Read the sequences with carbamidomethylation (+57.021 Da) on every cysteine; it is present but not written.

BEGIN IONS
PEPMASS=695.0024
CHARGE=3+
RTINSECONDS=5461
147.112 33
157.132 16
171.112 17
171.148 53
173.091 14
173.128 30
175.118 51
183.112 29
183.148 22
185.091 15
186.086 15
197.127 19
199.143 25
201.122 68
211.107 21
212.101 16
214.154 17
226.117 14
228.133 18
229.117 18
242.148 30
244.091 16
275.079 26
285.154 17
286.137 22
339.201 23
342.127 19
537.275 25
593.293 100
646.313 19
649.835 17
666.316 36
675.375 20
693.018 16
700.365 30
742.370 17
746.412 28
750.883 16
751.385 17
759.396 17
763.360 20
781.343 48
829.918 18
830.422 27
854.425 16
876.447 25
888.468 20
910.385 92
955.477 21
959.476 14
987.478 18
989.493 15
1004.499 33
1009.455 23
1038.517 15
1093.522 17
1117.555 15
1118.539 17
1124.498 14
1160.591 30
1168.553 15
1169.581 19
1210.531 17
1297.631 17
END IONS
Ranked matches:
* QLSSSVTGLSNVEDEYAQR, good, 90%
Formula: C86H139N25O35
Precursor mass error: -0.6 ppm
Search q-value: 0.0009
Residues the ladder does not order: Q1-L2, S3-L9, S10-N11, Y16-Q18
Interpreted peaks: 910.385 is y7; 175.118 is y1; 781.343 is y6; 666.316 is y5; 242.148 is b2; 537.275 is y4; 1009.455 is y8; 1210.531 is y10; 742.370 is b8-H2O; 214.154 is a2

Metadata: Source species: Sparus aurata. Sample details: material: skin mucus; treatment: repeated net-handling. Cleavage enzyme: trypsin. Recorded on Q Exactive.